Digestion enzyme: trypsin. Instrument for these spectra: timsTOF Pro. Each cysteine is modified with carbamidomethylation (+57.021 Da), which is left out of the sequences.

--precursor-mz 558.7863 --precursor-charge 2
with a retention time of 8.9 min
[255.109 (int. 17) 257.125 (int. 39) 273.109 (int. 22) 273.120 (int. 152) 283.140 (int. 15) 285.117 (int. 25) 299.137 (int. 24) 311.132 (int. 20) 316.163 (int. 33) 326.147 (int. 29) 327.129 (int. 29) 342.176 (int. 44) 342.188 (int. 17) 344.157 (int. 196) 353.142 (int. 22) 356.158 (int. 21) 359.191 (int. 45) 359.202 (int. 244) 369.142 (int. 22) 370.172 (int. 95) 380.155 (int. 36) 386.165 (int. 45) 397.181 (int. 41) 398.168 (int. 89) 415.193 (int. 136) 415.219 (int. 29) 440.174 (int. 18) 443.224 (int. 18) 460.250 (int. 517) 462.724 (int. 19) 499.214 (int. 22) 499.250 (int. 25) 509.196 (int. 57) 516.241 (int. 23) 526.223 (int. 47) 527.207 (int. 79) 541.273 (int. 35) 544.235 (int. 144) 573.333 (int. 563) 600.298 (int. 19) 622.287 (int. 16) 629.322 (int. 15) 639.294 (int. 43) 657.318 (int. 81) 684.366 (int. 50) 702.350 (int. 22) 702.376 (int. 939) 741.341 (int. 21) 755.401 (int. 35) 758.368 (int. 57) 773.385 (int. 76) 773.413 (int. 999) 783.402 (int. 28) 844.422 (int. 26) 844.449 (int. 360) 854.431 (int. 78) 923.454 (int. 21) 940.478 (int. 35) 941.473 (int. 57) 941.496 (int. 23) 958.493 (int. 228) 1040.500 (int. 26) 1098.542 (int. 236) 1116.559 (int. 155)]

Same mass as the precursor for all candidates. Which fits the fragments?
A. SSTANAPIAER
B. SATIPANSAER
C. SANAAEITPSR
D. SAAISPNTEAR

Option C, SANAAEITPSR. Number of matched b and y ions: 0 for A, 1 for B, 13 for C and 1 for D.

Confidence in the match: 0.99
Annotation: 359.202 y3, 460.250 y4, 573.333 y5, 702.376 y6, 773.413 y7, 844.449 y8, 958.493 y9, 273.120 b3, 344.157 b4, 415.193 b5, 544.235 b6, 657.318 b7, 758.368 b8, 342.176 y3-NH3, 443.224 y4-NH3, 684.366 y6-H2O, 755.401 y7-H2O, 940.478 y9-H2O, 941.473 y9-NH3, 255.109 b3-H2O, 326.147 b4-H2O, 327.129 b4-NH3, 397.181 b5-H2O, 398.168 b5-NH3, 526.223 b6-H2O, 527.207 b6-NH3, 741.341 b8-NH3, 316.163 a4, 516.241 a6, 629.322 a7, 1116.559 precursor, 257.125 internal-ANA, 386.165 internal-NAAE, 415.219 internal-AEIT